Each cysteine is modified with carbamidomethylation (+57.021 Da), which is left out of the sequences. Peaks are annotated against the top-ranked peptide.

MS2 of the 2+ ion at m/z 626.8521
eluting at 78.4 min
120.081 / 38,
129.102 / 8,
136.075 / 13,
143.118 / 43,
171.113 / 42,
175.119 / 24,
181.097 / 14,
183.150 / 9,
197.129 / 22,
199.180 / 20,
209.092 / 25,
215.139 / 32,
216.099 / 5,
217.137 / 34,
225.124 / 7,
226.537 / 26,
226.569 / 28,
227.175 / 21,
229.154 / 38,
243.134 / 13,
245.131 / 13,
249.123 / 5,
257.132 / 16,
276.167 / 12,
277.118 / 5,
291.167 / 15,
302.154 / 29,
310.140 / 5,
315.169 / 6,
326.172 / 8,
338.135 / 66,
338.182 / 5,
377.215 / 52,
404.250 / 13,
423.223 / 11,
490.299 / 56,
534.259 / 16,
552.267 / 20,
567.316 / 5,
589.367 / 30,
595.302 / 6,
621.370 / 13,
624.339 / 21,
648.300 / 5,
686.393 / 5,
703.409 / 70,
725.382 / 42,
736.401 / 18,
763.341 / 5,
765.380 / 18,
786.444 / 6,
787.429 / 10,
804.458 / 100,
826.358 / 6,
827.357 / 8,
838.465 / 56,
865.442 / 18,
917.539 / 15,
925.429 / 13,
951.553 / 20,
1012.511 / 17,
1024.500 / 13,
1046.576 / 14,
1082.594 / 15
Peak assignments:
291.17  y3+ +GSK
404.25  y4+ +L
567.32  y5+ +Y
624.34  y6+ +G
725.38  y7+ +T
838.47  y8+ +L
951.55  y9+ +I
1082.59  y10+ +M
171.11  b2+ +AV
302.15  b3+ +M
686.39  b7+
129.10  y1-H2O+
143.12  a2+
136.08  Y immonium
Best match: AVMILTGYLGSK, probability 99%
Mods: none
Formula: C57H97N13O16S
Calculated monoisotopic mass: 1251.6897 Da
Precursor error: -0.0 ppm
Taxon: Fervidobacterium changbaicum
Measured neutral mass: 1251.690 Da

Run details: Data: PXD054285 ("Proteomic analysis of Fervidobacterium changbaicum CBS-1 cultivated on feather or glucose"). The material is from Fervidobacterium changbaicum. Recorded for this sample: strain: CBS-1; genome: CP026721. Enzyme used for proteolysis: trypsin. Data acquired on Orbitrap Exploris 480.